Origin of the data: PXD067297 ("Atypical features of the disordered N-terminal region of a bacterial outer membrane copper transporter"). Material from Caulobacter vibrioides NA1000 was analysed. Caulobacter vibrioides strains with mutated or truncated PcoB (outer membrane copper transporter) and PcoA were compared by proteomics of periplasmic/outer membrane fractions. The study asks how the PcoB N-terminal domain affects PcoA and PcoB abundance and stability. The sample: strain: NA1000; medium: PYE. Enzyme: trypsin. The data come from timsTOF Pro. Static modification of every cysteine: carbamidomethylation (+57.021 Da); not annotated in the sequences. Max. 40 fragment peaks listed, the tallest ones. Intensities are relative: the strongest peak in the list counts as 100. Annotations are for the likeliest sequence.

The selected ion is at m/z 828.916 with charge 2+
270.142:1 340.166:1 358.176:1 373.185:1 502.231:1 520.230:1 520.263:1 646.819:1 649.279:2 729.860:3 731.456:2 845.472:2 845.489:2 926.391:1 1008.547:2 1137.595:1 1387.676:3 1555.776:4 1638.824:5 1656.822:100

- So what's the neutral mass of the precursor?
  1655.817 Da, from (m/z − 1.00728) × 2.

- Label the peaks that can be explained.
  y7 at 845.49, y8 +Y at 1008.55, y9 +E at 1137.60, y11 +SY at 1387.68, y12^2 +A at 729.86, y13 +P at 1555.78, b3 +TPA at 270.14, b5 +SY at 520.23, b6 +E at 649.28, b8 +YN at 926.39, b5-18 at 502.23, prec at 1656.82

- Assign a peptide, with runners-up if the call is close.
  1. TPASYEYNVEVTRK [99%]

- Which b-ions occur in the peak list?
  b3, b5, b6 and b8.

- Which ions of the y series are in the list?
  y7, y8, y9, y11, y12 and y13.

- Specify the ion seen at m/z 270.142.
  The signal at m/z 270.142 is annotated b3: the first 3 residues (TPA), charge 1+.

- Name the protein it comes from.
  Fructose-1,6-bisphosphate aldolase (CCNA_03360, A0A0H3CBD8), residues 114 to 127.